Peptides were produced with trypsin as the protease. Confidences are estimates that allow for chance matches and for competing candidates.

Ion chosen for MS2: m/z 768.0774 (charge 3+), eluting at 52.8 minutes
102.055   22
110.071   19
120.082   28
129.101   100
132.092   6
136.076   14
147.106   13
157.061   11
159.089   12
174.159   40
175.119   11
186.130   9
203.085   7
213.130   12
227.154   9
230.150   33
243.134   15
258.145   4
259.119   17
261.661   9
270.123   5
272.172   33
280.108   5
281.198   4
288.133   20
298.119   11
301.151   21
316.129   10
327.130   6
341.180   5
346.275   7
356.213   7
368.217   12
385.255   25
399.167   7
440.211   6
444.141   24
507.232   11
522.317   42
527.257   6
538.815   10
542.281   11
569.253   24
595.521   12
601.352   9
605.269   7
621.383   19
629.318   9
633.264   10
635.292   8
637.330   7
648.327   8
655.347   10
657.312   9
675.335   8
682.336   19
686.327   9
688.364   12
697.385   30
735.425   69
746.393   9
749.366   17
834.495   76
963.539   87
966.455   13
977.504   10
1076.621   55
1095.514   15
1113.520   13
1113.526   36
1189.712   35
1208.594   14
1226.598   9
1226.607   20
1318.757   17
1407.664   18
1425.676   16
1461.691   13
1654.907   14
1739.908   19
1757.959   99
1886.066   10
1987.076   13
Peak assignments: 175.12 y1+; 272.17 y2+; 385.26 y3+; 522.32 y4+; 261.66 y4++; 621.38 y5+; 735.43 y6+; 368.22 y6++; 834.50 y7+; 963.54 y8+; 1076.62 y9+; 538.82 y9++; 1189.71 y10+; 1318.76 y11+; 1757.96 y15+; 1886.07 y16+; 316.13 b2+; 1113.52 b9+; 1226.61 b10+; 298.12 b2-H2O+; 399.17 b3-H2O+; 527.26 b4-H2O+; 1095.51 b9-H2O+; 1208.59 b10-H2O+; 102.06 a1+; 288.13 a2+; 230.15 int(TK); 243.13 int(LE); 327.13 int(PDN); 341.18 int(KPD); 440.21 int(PDNL); 682.34 int(PDNLEL); 110.07 immonium H
Best hit: EWTKPDNLELLEVNVHLPR
Estimated probability: 0.99
Also possible: none
Calculated mass: 2301.2117 Da | Mass error: -0.6 ppm | Backbone bonds with an ion: 14 of 18 | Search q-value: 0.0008 | Neutral mass: 2301.210 Da | Stretches of unproven order: E1-W2, P5-L8